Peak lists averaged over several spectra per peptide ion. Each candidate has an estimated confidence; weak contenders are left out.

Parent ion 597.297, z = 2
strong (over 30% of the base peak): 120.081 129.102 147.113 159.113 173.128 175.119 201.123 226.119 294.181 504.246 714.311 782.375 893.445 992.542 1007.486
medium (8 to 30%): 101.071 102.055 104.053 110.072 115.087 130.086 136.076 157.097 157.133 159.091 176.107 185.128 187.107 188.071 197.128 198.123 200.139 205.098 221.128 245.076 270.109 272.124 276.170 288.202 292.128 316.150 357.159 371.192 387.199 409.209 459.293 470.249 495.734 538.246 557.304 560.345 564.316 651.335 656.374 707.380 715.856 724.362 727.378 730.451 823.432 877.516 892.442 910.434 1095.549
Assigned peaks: 147.113 (y1 +K); 294.181 (y2 +F); 409.209 (y3 +D); 538.246 (y4 +E); 651.335 (y5 +L); 782.375 (y6 +M); 910.434 (y7 +Q); 1007.486 (y8 +P); 504.246 (y8²⁺); 187.107 (b2 +SV); 129.102 (y1-H2O); 130.086 (y1-NH3); 276.170 (y2-H2O); 495.734 (y8-NH3²⁺); 159.113 (a2); 197.128 (internal-VP); 198.123 (internal-PQ-CO); 226.119 (internal-PQ); 245.076 (internal-ED); 357.159 (internal-PQM); 470.249 (internal-PQML); 714.311 (internal-PQMLED); 101.071 (imm(Q)); 102.055 (imm(E)); 104.053 (imm(M)); 120.081 (imm(F))
Candidate: SVPQMLEDFK
Conf.: very strong, 99%
Also possible: none
PTMs: none
Monoisotopic mass: 1192.5798 Da
Cleavages seen: 8 of 9
Order taken from the database: S1-V2

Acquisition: The sample comes from Escherichia coli. Precursor fragmentation: HCD.